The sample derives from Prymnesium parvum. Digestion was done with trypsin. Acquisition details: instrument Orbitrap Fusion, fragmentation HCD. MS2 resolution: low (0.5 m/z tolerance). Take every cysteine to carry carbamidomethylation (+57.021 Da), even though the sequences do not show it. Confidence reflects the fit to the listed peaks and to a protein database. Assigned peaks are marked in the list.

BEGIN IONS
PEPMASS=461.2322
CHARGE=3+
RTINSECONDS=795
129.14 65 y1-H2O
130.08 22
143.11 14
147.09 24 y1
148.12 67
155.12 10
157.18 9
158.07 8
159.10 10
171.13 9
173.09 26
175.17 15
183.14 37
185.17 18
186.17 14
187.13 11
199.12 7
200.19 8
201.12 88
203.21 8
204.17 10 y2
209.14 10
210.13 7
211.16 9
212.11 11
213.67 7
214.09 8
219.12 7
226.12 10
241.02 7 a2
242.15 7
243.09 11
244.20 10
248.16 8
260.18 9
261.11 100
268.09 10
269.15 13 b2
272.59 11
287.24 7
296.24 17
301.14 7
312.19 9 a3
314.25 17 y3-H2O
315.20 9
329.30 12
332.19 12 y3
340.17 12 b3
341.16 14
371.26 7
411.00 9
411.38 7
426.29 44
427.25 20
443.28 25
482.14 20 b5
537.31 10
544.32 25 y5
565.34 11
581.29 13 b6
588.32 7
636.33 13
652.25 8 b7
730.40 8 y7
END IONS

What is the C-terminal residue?
Lysine (K).

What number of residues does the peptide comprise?
Number of residues: 14.

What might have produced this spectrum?
MHAAAVAADPDKGK - almost certain, 99%

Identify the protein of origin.
Nuclear protein localization protein 4 homolog (AB1Y20_017399, A0AB34JLH6), residues 250 to 263.

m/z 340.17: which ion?
The peak at m/z 340.17 is assigned to b3, which represents the first 3 residues (MHA), charge 1+.

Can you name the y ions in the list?
y1, y2, y3, y5 and y7.

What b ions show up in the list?
b2, b3, b5, b6 and b7.